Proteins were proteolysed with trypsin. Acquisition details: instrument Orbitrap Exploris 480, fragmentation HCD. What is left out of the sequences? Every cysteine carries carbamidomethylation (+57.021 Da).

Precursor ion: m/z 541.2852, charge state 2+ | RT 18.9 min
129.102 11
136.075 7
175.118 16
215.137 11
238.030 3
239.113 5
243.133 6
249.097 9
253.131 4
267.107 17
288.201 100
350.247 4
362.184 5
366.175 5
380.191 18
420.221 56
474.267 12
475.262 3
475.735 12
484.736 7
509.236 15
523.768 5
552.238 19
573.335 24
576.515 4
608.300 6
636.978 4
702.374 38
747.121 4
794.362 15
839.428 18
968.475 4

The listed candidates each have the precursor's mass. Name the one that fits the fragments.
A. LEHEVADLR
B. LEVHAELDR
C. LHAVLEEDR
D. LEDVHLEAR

It's A: LEHEVADLR.

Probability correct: 0.99
Assigned peaks: 175.12 = y1 +R; 288.20 = y2 +L; 474.27 = y4 +AD; 573.34 = y5 +V; 702.37 = y6 +E; 839.43 = y7 +H; 420.22 = y7^2+; 968.48 = y8 +E; 484.74 = y8^2+; 243.13 = b2 +LE; 380.19 = b3 +H; 509.24 = b4 +E; 608.30 = b5 +V; 794.36 = b7 +AD; 475.74 = y8-H2O^2+; 362.18 = b3-H2O; 215.14 = a2; 239.11 = internal-EH-CO; 249.10 = internal-EH-H2O; 267.11 = internal-EH; 366.18 = internal-HEV